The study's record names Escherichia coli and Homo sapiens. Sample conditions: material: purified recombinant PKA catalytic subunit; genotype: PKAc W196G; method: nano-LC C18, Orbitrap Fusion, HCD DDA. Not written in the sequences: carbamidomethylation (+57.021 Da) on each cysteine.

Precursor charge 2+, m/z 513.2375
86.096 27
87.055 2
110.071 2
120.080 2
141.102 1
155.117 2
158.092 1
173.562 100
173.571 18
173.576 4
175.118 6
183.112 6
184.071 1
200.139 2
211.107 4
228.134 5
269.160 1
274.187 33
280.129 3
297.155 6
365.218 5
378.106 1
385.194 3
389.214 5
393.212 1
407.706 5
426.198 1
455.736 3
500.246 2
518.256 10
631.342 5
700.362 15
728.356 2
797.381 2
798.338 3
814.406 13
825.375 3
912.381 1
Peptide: LNS(ph)LEDVR
Reliability: 99%
Modified residues: phosphorylation on S3
Formula: C39H69N12O18P
Mass error: +1.4 ppm
Backbone bonds with an ion: 7 of 7
Annotated peaks: Imm-L/I at 86.096; Imm-N at 87.055; y1-NH3 at 158.092; y1 at 175.118; a2 at 200.139; b2-NH3 at 211.107; b2 at 228.134; y2 at 274.187; b3-H3PO4 at 297.155; b3-NH3 at 378.106; y3 at 389.214; y7-H3PO4++ at 407.706; y4-H2O at 500.246; y4 at 518.256; y5 at 631.342; y6-H3PO4 at 700.362; y6 at 798.338; y7-H3PO4 at 814.406; y7 at 912.381